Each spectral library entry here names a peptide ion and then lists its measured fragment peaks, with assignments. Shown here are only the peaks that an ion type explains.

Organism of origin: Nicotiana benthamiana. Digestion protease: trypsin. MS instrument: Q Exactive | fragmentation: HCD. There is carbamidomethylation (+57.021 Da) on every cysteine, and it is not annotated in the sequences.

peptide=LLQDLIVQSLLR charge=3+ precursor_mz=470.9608
MZ = 175.118; h = 343; assignment = y1
MZ = 227.175; h = 222; assignment = b2
MZ = 488.320; h = 710; assignment = y4
MZ = 555.345; h = 239; assignment = a5
MZ = 583.344; h = 477; assignment = b5
MZ = 616.373; h = 1000; assignment = y5
MZ = 715.438; h = 347; assignment = y6
Certainty: almost certain, 99%

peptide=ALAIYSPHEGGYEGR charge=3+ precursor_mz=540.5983
MZ = 157.133; h = 980; assignment = a2
MZ = 158.092; h = 328; assignment = y1-NH3
MZ = 175.119; h = 1000; assignment = y1
MZ = 185.128; h = 686; assignment = b2
MZ = 256.166; h = 361; assignment = b3
MZ = 452.697; h = 536; assignment = y8 2+
MZ = 501.225; h = 661; assignment = y9 2+
MZ = 767.332; h = 313; assignment = y7
MZ = 1001.445; h = 308; assignment = y9
Certainty: almost certain, 99%